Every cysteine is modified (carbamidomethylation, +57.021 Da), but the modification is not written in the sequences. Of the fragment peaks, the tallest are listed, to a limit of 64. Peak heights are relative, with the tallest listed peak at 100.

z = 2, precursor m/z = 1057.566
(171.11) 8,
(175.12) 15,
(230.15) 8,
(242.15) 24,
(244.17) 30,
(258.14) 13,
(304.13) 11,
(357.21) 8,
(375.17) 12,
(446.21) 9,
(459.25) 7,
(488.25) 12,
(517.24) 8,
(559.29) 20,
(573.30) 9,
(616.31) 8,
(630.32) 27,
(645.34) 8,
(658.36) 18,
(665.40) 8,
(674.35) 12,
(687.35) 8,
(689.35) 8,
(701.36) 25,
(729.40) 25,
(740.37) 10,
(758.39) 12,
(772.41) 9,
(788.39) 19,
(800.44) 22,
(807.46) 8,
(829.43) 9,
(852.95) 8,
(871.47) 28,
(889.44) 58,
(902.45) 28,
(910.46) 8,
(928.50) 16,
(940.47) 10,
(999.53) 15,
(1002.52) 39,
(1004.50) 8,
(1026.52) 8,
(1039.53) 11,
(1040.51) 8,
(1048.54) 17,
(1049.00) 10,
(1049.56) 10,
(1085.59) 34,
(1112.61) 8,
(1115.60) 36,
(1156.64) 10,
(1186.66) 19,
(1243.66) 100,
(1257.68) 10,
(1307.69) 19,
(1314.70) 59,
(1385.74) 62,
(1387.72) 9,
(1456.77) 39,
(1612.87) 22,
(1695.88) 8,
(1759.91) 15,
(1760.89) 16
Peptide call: AVAIM(ox)K(fo)AAAGALITNTNSQPK
Assignment confidence: fairly high, 90%
Next best: n/a
Matched intensity: 61%; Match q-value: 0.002; Observed mass: 2113.117 Da
Assignments:
1243.66 y_12
1385.74 y_14
1314.70 y_13
889.44 y_8
1002.52 y_9
1456.77 y_15
1115.60 y_10
244.17 y_2
871.47 b_9
729.40 b_7
242.15 b_3
1612.87 y_16
800.44 b_8
788.39 y_7
658.36 b_6
928.50 b_10
1759.91 y_17
999.53 b_11
375.17 internal-M(ox)K(fo)A
488.25 internal-AIM(ox)K(fo)
674.35 y_6
304.13 internal-M(ox)K(fo)
573.30 y_5
446.21 internal-M(ox)K(fo)AA
171.11 b_2
1112.61 b_12
665.40 b_7-CH4SO
459.25 y_4

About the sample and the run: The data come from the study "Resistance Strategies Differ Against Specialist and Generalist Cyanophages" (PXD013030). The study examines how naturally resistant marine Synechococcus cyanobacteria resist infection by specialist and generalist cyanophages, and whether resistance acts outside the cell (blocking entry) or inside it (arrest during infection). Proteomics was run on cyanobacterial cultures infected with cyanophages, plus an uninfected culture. The sample: organism: Synechococcus; treatment: cyanophage infection. For digestion, trypsin was used. Acquisition details: instrument Q Exactive, fragmentation HCD.